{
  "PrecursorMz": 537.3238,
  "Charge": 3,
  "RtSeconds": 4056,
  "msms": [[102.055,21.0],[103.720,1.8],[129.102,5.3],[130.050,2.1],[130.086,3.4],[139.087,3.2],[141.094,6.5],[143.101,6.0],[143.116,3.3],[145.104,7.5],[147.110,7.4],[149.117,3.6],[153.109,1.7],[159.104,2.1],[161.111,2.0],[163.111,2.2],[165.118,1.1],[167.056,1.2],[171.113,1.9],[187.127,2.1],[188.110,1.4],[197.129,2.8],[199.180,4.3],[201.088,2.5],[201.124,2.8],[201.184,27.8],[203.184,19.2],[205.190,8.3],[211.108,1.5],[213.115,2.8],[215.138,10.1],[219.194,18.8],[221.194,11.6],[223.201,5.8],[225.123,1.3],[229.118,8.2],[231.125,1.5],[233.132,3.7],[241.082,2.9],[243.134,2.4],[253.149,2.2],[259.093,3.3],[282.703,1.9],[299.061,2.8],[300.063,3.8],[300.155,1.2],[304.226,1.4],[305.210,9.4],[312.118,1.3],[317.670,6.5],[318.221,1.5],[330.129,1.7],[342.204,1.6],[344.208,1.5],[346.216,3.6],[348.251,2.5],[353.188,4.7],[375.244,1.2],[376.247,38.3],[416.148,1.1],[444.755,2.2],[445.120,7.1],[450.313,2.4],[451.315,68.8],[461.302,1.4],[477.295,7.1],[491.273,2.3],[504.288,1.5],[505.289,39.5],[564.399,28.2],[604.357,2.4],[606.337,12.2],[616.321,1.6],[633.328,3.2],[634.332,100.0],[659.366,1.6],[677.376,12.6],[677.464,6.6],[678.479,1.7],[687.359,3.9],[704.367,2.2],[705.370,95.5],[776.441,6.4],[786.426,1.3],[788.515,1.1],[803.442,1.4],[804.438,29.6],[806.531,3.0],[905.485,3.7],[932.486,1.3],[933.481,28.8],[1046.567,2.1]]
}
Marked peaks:
102.06,immonium E
143.12,internal-AV-CO
171.11,internal-AV
201.09,internal-EA
201.12,internal-VE-CO
211.11,internal-VE-H2O
215.14,internal-EL-CO
225.12,internal-EL-H2O
229.12,internal-VE
241.08,internal-EE-H2O
243.13,internal-EL
259.09,internal-EE
282.70,y2++
300.16,internal-EAV
305.21,whole tag
312.12,internal-EEA-H2O
330.13,internal-EEA
342.20,internal-VEL
348.25,a1
376.25,b1
451.32,y1
477.30,a2
505.29,b2
564.40,y2
606.34,a3
616.32,b3-H2O
634.33,b3
677.38,a4
687.36,b4-H2O
705.37,b4
776.44,a5
786.43,b5-H2O
788.52,y4-H2O
804.44,b5
806.53,y4
905.49,a6
933.48,b6
1046.57,b7
Best hit: [iTRAQ8plex]-AEEAVELLK[iTRAQ8plex]
ID confidence: almost certain
Modifications: an iTRAQ 8-plex tag on the N-terminus and an iTRAQ 8-plex tag on K9
Chemical formula: C58[13C]14H124N16[15N]2O22
Theoretical neutral mass: 1608.9548 Da
Backbone bonds with an ion: 8 of 8
Order not shown by the fragments: none

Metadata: This sample is of Rattus rattus origin. Sample details: material: INS-1E insulinoma cells; strain: INS-1E. The protease used was trypsin. Fragment spectra were generated by HCD and measured on LTQ Orbitrap Velos.